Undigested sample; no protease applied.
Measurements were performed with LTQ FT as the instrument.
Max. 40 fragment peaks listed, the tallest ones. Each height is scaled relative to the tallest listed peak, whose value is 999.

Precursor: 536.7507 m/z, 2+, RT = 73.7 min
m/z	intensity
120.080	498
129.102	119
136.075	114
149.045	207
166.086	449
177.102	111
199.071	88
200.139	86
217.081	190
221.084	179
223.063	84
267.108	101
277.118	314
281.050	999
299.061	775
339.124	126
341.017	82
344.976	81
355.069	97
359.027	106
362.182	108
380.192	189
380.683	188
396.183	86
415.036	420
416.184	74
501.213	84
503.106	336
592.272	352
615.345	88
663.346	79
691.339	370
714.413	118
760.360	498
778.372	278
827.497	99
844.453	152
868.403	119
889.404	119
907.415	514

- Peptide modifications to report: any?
  No, none to report.

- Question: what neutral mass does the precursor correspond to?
  1071.487 Da, obtained as 2 × (m/z − 1.00728).

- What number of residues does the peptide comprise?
  The peptide has 9 residues.

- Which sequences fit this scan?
  HELPDVSEF - 99%

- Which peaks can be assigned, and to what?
  120.08: immonium F, 166.09: y1, 199.07: internal SE-H2O, 217.08: internal SE, 267.11: b2, 277.12: y2-H2O, 362.18: b3-H2O, 380.19: b3, 380.68: b7-H2O++, 592.27: b5, 663.35: a6, 691.34: b6, 760.36: b7-H2O, 778.37: b7, 889.40: b8-H2O, 907.42: b8

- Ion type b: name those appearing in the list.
  b2, b3, b5, b6, b7 and b8.

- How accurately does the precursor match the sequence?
  Using the theoretical m/z of 536.7509, one obtains an error of -0.4 ppm.

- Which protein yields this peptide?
  Endoplasmic reticulum membrane protein complex subunit 7 (EMC7, Q9NPA0), residues 205 to 213.